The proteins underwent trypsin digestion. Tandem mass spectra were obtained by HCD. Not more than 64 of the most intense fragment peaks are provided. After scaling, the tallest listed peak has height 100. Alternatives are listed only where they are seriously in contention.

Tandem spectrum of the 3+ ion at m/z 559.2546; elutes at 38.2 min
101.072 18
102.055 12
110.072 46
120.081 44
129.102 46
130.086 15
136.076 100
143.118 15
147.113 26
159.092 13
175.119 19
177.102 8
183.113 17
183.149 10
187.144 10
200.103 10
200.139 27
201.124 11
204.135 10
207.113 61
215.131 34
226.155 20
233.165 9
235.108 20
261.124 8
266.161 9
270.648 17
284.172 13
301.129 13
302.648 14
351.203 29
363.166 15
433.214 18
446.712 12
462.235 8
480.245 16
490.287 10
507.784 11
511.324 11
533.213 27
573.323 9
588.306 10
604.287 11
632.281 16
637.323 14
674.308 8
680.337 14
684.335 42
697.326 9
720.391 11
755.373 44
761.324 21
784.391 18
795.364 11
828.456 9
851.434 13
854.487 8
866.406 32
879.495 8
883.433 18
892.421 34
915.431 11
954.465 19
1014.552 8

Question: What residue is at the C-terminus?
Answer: K, lysine.

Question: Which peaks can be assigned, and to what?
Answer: 147.11 = y(1)+, 490.29 = y(4)+, 637.32 = y(5)+, 784.39 = y(6)+, 915.43 = y(7)+, 533.21 = b(4)+, 632.28 = b(5)+, 761.32 = b(6)+, 129.10 = y(1)-H2O+, 130.09 = y(1)-NH3+, 573.32 = y(5)-CH4SO+, 720.39 = y(6)-CH4SO+, 851.43 = y(7)-CH4SO+, 697.33 = b(6)-CH4SO+, 604.29 = a(5)+, 102.06 = Imm-E, 120.08 = Imm-F

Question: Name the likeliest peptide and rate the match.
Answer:
* M(+15.99)DRNVEMFM(+15.99)TIEK	firm